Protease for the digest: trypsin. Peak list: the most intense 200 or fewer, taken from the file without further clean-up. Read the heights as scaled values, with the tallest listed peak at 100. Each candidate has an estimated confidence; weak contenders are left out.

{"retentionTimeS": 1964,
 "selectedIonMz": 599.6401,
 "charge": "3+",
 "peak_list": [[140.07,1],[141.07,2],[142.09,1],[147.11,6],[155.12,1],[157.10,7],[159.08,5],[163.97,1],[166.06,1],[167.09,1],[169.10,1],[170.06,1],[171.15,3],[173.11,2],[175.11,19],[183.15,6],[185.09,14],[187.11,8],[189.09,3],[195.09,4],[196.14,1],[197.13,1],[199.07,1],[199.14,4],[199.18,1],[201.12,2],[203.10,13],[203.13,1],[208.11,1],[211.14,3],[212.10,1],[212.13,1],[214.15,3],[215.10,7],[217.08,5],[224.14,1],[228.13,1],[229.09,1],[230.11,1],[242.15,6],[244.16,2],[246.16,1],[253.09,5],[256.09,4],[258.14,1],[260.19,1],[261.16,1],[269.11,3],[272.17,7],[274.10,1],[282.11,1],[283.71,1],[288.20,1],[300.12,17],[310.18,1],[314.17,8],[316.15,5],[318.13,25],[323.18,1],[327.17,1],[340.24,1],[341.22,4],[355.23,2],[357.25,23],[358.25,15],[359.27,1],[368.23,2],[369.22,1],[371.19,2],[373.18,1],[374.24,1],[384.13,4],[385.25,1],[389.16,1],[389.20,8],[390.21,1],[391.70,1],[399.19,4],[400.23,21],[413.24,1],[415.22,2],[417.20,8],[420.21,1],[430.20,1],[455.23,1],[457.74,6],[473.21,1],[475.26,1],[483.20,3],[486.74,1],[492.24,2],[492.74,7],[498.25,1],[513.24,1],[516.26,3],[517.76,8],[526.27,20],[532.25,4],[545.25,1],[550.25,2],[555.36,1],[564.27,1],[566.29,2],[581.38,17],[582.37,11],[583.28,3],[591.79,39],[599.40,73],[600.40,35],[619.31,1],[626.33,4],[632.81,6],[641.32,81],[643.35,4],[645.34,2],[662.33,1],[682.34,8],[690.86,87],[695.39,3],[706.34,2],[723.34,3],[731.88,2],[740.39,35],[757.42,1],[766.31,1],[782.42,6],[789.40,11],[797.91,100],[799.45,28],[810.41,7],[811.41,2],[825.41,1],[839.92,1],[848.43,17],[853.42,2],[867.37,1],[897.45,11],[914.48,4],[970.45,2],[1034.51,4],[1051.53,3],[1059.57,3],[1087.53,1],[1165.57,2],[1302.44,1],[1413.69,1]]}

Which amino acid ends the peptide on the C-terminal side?
Arginine, R.

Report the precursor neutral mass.
1795.898 Da, found by subtracting 1.00728 from the m/z and multiplying the difference by 3.

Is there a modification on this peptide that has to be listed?
Negative.

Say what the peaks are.
y2 +PR: 272.17
y5 +TNR: 643.35
y7 +GV: 799.45
y7^2: 400.23
y8 +D: 914.48
y8^2: 457.74
y9 +H: 1051.53
y9^2: 526.27
y10^2 +M: 591.79
y11^2 +V: 641.32
y12^2 +V: 690.86
y13^2 +V: 740.39
y14^2 +D: 797.91
y15^2 +T: 848.43
b2 +TT: 203.10
b3 +D: 318.13
b4 +V: 417.20
b5 +V: 516.26
y5-17: 626.33
y7-17: 782.42
y8-17: 897.45
y9-17: 1034.51
y9-17^2: 517.76
y11-17^2: 632.81
y12-17^2: 682.34
y13-17^2: 731.88
y14-17^2: 789.40
y15-17^2: 839.92
b2-18: 185.09
b3-18: 300.12
b4-18: 399.19
b5-18: 498.25
a2: 175.11
a4: 389.20
internal GV: 157.10
internal VV-28: 171.15
internal DV-28: 187.11
internal TD-28: 189.09
internal TD-18: 199.07
internal VV: 199.14
internal VT: 201.12
internal DV: 215.10
internal TD: 217.08
internal HD: 253.09
internal GVT: 258.14
internal MH: 269.11
internal DVV: 314.17
internal TDV: 316.15
internal MHD: 384.13
internal DVVV: 413.24
internal TDVV: 415.22
internal VMHD: 483.20

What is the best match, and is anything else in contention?
TTDVVVMHDGVTNRPR (prob. 99%)